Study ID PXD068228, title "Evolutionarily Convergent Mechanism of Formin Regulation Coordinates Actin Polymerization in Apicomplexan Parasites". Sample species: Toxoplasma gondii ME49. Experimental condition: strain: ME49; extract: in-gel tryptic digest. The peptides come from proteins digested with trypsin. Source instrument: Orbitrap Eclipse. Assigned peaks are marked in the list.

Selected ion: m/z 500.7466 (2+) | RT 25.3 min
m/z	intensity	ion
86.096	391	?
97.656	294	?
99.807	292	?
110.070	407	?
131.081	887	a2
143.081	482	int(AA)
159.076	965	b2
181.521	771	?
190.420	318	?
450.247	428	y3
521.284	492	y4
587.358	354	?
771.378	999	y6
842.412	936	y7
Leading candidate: SAASYAFQR
Posterior probability: 99%
Modifications: none
Elemental formula: C44H65N13O14
Precursor mass error: +1.3 ppm
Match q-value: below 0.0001
Protein's organism: Toxoplasma gondii
Residues whose order the peaks leave open: S1-A2, S4-Y5, F7-R9